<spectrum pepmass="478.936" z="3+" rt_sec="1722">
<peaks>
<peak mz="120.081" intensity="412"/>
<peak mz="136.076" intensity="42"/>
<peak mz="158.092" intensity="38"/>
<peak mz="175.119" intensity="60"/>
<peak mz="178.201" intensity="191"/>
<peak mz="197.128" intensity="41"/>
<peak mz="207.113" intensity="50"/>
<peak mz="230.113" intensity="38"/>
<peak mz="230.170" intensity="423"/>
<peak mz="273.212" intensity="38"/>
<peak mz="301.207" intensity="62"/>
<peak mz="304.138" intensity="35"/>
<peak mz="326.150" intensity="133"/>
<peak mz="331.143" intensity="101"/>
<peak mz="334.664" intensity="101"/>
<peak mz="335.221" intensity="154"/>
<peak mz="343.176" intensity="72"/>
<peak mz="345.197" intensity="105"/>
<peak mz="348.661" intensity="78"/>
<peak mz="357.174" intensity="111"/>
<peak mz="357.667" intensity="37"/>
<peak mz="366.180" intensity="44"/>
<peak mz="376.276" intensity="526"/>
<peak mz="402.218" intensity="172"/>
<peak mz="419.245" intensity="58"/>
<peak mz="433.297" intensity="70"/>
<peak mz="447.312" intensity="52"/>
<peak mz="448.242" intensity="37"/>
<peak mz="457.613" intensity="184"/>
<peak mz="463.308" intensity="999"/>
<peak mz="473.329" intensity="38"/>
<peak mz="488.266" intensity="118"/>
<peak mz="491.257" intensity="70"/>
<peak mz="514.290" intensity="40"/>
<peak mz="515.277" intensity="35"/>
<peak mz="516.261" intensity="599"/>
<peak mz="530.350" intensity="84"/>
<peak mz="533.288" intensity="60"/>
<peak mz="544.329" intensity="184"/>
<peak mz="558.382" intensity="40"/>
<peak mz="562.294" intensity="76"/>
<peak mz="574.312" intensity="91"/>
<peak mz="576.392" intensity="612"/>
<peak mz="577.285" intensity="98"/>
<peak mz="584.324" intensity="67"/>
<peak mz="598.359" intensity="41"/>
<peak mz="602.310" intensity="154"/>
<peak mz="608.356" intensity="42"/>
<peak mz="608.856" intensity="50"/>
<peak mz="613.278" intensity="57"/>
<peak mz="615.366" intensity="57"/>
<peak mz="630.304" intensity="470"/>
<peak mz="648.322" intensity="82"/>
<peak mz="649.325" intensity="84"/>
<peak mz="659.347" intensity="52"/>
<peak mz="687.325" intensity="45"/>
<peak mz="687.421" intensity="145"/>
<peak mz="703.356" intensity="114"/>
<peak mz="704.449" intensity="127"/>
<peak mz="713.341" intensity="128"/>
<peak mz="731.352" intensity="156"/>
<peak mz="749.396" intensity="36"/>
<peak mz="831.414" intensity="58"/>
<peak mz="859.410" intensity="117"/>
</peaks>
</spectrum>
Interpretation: [+229.1629]-DGNNTQLSK[+229.1629], confident, 99%
Modifications: a TMT 6/10/11-plex tag on the N-terminus and a TMT 6/10/11-plex tag on K9 | Formula: C54[13C]8H105N15[15N]2O21 | Calculated monoisotopic mass: 1433.7880 Da | Bonds covered: 8 of 8 | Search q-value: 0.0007 | From protein: Protein S100-A11 (S100a11, P50543) | Position in protein: 23-31 | Taxon: Mus musculus
Labelled peaks: y1 (376.276), y2 (463.308), y3 (576.392), y4 (704.449), b1 (345.197), b2 (402.218), b3 (516.261), b4 (630.304), b5 (731.352), b6 (859.410), y3-H2O (558.382), y4-NH3 (687.421), b4-NH3 (613.278), b5-H2O (713.341), a3 (488.266), a4 (602.310), a5 (703.356), a6 (831.414), internal TQ (230.113), intact tag (230.170)

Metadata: Sample species: Mus musculus. Recorded for this sample: run type: fraction series; material: liver; genotype: Hlcs floxed; time: 24 h fasted; tmt mix: eGFP-injected control and iCre-injected Hlcs liver knockout; fraction: 15. Proteins were subjected to digestion with trypsin. Instrument = Orbitrap Fusion Lumos; fragmentation = HCD.